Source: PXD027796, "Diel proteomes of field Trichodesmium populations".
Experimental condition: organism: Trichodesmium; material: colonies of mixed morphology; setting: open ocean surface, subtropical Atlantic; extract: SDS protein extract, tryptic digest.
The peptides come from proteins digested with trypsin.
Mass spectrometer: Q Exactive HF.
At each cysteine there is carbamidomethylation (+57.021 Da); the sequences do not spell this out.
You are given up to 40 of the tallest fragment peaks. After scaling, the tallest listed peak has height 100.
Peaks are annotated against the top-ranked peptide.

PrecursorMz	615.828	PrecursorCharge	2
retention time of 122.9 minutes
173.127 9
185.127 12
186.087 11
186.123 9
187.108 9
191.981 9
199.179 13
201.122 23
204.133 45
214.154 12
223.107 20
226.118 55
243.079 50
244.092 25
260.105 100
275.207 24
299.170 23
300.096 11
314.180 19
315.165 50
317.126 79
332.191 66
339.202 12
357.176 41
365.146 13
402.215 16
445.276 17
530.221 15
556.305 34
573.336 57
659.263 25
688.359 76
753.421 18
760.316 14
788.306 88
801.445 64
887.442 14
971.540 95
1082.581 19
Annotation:
186.087: internal-QG
186.123: y2-H2O
187.108: y2-NH3
204.133: y2
243.079: b2-NH3
244.092: internal-DQ
260.105: b2
299.170: internal-QGL
300.096: b3-NH3
314.180: y3-H2O
315.165: y3-NH3
317.126: b3
332.191: y3
357.176: internal-IDQ
445.276: y4
556.305: y5-NH3
573.336: y5
688.359: y6
801.445: y7
971.540: y9
1082.581: y10-NH3
Top candidate: MQGLIDQLQGK
How sure: near certain, 99%
Monoisotopic mass: 1229.6438 Da
Backbone bonds with an ion: 8 of 10
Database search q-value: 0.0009
Precursor neutral mass: 1229.641 Da